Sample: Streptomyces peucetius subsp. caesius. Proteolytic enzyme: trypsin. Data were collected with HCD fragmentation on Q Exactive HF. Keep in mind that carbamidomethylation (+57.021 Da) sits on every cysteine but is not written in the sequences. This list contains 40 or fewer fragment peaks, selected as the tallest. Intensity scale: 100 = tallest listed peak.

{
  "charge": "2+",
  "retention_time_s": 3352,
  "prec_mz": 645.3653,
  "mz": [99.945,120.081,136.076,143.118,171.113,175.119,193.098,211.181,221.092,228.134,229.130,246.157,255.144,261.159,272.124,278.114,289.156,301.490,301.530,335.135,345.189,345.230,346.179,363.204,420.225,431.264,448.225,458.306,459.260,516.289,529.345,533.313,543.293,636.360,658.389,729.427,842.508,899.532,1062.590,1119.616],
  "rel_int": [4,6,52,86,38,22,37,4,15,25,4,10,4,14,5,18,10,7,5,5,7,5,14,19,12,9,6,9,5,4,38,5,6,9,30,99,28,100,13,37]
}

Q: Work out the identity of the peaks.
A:
- 175.12: y1
- 246.16: y2
- 458.31: y4
- 529.35: y5
- 658.39: y6
- 729.43: y7
- 842.51: y8
- 899.53: y9
- 1062.59: y10
- 1119.62: y11
- 171.11: b2
- 228.13: b3
- 229.13: y2-NH3
- 543.29: b6-H2O
- 143.12: a2
- 636.36: prec-H2O²⁺
- 193.10: internal GY-CO
- 221.09: internal GY
- 272.12: internal AEA
- 278.11: internal GYG
- 136.08: immonium Y

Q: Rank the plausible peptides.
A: {"GIGYGIAEALVAR": "almost certain, 99%"}

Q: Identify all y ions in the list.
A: y1, y2, y4, y5, y6, y7, y8, y9, y10 and y11.